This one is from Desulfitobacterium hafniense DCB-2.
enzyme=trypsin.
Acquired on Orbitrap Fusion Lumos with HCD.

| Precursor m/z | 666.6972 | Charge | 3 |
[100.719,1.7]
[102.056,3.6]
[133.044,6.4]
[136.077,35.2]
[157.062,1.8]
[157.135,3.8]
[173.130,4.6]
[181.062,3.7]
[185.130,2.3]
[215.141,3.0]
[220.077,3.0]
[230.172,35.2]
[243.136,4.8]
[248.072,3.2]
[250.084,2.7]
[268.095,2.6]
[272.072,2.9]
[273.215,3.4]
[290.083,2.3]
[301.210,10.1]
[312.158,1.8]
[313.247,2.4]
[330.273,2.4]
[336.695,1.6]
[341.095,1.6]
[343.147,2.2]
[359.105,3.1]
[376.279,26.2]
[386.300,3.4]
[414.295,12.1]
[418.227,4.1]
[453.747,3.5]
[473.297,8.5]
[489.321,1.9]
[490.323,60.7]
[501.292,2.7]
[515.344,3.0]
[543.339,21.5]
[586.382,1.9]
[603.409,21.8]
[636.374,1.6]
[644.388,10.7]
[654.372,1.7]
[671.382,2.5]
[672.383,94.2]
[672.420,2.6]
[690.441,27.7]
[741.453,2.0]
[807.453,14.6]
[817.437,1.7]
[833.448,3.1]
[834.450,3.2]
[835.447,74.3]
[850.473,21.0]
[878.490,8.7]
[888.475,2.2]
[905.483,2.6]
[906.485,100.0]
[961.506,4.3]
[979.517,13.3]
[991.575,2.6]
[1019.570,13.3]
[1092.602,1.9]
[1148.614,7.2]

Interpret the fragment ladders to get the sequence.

Given a precursor m/z of 666.6972 and a charge of 3+, the neutral mass equals 1997.070 Da.

y series, C-terminal residue first, counted from water plus a proton (19.018):
y1 376.279: +357.261 = K(+229.16)
y2 490.323: +114.044 = N
y3 603.409: +113.086 = L/I
y4 690.441: +87.032 = S
y5 850.473: +160.032 = C(+57.02)
y6 979.517: +129.044 = E
y7 1092.602: +113.085 = L/I
From the end of the y ladder to the whole peptide (MH+): 905.48 = a gap, left open

The b-ion series, read from the N-terminus, with a start of 1.007 (one proton):
b1 301.210: +300.203 = A with the terminal +229.16
b2 414.295: +113.085 = L/I
b3 543.339: +129.044 = E
b4 672.383: +129.044 = E
b5 835.447: +163.064 = Y
b6 906.485: +71.038 = A
b7 1019.570: +113.085 = L/I
b8 1148.614: +129.044 = E

The spectrum matches [TMT6plex]-AIEEYAIEC[Carbamidomethyl]SLNK[TMT6plex], whose calculated mass is 1997.055 Da. The ladders do not distinguish L from I.

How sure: secure
Marked peaks: y1 376.279; y2 490.323; y3 603.409; y4 690.441; y5 850.473; y6 979.517; y7 1092.602; b1 301.210; b2 414.295; b3 543.339; b4 672.383; b5 835.447; b6 906.485; b7 1019.570; b8 1148.614; y2-17 473.297; y3-17 586.382; y5-17 833.448; y6-18 961.506; b4-18 654.372; b5-18 817.437; b6-18 888.475; a1 273.215; a2 386.300; a3 515.344; a4 644.388; a5 807.453; a6 878.490; a7 991.575; int(AI-28) 157.135; int(AI) 185.130; int(IE-28) 215.141; int(C[Carbamidomethyl]S-28) 220.077; int(IE) 243.136; int(C[Carbamidomethyl]S) 248.072; int(EC[Carbamidomethyl]-18) 272.072; int(EC[Carbamidomethyl]) 290.083; immonium E 102.056; immonium C(cam) 133.044; immonium Y 136.077; intact tag 230.172; y5-17 isotope 834.450